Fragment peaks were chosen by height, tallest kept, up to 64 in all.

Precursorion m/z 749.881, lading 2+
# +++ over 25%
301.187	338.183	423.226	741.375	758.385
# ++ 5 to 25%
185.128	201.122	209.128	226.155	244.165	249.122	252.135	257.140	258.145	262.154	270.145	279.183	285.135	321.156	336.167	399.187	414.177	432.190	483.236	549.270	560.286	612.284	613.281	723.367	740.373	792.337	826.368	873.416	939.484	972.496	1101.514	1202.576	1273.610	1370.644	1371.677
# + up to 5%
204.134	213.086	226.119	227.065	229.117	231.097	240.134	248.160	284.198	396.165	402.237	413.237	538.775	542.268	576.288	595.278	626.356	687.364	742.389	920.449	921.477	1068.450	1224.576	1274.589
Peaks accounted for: y3 (423.226), y4 (560.286), y6 (758.385), y7 (873.416), y8 (972.496), y9 (1101.514), y10 (1202.576), y11 (1273.610), b2 (226.155), b6 (626.356), b7 (741.375), b9 (939.484), b10++ (538.775), y2-H2O (258.145), y4-H2O (542.268), y6-H2O (740.373), b2-NH3 (209.128), b3-H2O (279.183), b7-H2O (723.367), b9-H2O (921.477), EV-CO internal (201.122), DP internal (213.086), EV internal (229.117), TE internal (231.097), PAT-H2O internal (252.135), HF-CO internal (257.140), PAT internal (270.145), HF internal (285.135), PTH internal (336.167), PATE internal (399.187), HFE internal (414.177), PTHF internal (483.236), PTHFE internal (612.284), PATEVD internal (613.281)
Potential peptides:
1. KPATEVDPTHFEK	0.99
Modified residues: none
Chemical formula: C67H103N17O22
Calculated monoisotopic mass: 1497.7464 Da
Backbone bonds with an ion: 8 of 12
Taxon: Homo sapiens
Order not shown by the fragments: K1-P2, P8-T9, F11-K13

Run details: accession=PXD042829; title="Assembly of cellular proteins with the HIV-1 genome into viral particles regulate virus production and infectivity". The sample was sourced from Homo sapiens. Experimental condition: strain: SupT1; material: Flag immunoprecipitate from cell lysate. Proteolysis: trypsin. MS instrument: Q Exactive. Fragment peaks have been charge-reduced to 1+ wherever their charge could be determined.